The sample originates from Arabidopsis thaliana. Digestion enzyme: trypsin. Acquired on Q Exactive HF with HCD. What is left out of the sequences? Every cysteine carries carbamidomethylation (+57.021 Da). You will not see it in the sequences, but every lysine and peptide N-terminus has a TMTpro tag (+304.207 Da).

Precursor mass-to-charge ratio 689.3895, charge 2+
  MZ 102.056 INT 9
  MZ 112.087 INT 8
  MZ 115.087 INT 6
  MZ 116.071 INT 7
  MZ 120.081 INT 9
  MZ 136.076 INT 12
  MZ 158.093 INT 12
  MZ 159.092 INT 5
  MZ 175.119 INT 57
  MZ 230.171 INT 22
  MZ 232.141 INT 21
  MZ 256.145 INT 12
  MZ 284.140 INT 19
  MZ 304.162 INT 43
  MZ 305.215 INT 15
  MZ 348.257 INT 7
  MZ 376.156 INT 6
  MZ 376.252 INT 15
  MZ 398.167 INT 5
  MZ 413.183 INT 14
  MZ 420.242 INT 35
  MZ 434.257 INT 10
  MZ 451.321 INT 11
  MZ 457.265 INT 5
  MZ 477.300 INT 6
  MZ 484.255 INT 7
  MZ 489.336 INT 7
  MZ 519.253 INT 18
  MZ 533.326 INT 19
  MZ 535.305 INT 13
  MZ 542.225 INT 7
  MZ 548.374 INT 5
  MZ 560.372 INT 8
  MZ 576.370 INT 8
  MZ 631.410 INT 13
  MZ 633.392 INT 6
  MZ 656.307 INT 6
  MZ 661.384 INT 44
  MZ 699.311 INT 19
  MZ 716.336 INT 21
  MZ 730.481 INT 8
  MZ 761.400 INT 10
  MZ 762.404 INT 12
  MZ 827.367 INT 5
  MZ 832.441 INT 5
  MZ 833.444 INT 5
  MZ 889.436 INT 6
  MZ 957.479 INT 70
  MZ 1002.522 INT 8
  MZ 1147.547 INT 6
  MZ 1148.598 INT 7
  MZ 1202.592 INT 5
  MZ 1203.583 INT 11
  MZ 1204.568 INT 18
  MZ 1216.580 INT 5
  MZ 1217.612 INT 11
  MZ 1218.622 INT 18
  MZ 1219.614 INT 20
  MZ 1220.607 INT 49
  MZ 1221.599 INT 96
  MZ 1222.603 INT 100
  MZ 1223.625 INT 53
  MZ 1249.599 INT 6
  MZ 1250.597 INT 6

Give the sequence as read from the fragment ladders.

The neutral mass is 1376.764 Da for the 2+ precursor at m/z 689.3895.

Here is the y series, read from the C-terminus and starting from water plus a proton (19.018):
y1 175.119: +156.101 = R
y2 232.141: +57.022 = G
y(n) 519.253: +287.112 = a gap that may be T + W (this step gives no order)
y(n) 889.436: +370.183 = residues left unassigned
y(n) 1002.522: +113.086 = L/I
Remaining mass between the last y ion and MH+: 375.25 = A with the terminal +304.21

Reading from the N-terminal end, the b series starts at a proton (1.007):
b1 376.252: +375.245 = A with the terminal +304.21
b2 489.336: +113.084 = L/I
b3 560.372: +71.036 = A
b4 631.410: +71.038 = A
b5 730.481: +99.071 = V

Across the two ladders, b 730.481 to the complement of y 519.253: 129.04 = E

What the steps support is ALAAVE[287.112]GR; they leave the rest open. L = Leu or Ile.

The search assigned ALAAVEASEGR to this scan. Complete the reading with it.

ASE accounts for the 287.112 gap (calc. 287.112).
Calculated mass 1376.758 Da; observed 1376.764 Da.

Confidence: 99%
Annotated peaks: 102.056: imm(E), 112.087: imm(R-NH3), 158.093: y1-NH3, 175.119: y1, 232.141: y2, 305.215: intact tag, 348.257: a1, 376.252: b1, 489.336: b2, 519.253: y5, 560.372: b3, 631.410: b4, 730.481: b5, 889.436: y9, 1002.522: y10